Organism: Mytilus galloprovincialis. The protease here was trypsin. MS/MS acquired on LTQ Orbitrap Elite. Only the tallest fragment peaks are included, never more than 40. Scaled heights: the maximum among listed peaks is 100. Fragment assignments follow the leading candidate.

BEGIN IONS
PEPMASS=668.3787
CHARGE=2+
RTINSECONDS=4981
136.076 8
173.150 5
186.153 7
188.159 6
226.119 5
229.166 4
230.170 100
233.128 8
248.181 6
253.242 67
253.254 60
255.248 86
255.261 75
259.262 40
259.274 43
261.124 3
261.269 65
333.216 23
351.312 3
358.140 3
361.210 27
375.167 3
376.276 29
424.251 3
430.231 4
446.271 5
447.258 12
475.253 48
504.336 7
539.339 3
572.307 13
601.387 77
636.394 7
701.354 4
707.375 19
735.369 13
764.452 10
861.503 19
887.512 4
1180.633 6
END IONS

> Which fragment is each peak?
376.276 is y(1) +K[+229.1629], 504.336 is y(2) +Q, 601.387 is y(3) +P, 764.452 is y(4) +Y, 861.503 is y(5) +P, 361.210 is b(1) +[+229.1629]-M, 475.253 is b(2) +N, 572.307 is b(3) +P, 735.369 is b(4) +Y, 333.216 is a(1), 447.258 is a(2), 707.375 is a(4), 375.167 is int(NPY), 136.076 is imm. Y, 230.170 is intact tag

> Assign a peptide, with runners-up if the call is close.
{"[+229.1629]-MNPYPQK[+229.1629]": "99%"}

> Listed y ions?
y1, y2, y3, y4 and y5.

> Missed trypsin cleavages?
None.

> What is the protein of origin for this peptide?
Hypoxia up-regulated protein 1 (MGAL_10B092176A, A0A8B6D4X4), residues 464 to 470.